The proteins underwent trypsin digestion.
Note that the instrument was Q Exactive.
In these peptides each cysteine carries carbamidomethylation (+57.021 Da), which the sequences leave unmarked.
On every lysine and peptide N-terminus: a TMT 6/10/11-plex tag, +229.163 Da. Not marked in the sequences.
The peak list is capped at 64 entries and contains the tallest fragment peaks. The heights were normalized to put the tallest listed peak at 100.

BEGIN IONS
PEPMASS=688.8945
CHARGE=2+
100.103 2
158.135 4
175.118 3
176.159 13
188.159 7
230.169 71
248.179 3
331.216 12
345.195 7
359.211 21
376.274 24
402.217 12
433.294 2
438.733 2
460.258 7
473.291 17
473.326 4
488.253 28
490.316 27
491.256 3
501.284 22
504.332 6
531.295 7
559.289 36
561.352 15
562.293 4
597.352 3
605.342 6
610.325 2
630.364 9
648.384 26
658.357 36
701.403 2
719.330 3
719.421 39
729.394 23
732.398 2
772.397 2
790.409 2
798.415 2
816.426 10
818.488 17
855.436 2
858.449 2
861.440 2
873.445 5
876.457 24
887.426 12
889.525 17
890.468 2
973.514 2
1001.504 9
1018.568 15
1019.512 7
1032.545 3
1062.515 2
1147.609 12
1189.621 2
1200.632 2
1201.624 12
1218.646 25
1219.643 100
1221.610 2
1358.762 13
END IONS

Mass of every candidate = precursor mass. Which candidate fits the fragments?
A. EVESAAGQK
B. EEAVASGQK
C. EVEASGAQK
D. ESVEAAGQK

B, which is EEAVASGQK. b and y ions matched: 9 for A, 16 for B, 9 for C and 8 for D.

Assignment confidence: very strong
Matched peaks:
230.169 → cleaved tag
331.216 → a1
359.211 → b1
376.274 → y1
460.258 → a2
488.253 → b2
504.332 → y2
531.295 → a3
559.289 → b3
561.352 → y3
630.364 → a4
648.384 → y4
658.357 → b4
701.403 → a5
719.421 → y5
729.394 → b5
798.415 → b6-H2O
816.426 → b6
818.488 → y6
855.436 → b7-H2O
873.445 → b7
889.525 → y7
973.514 → a8
1001.504 → b8
1018.568 → y8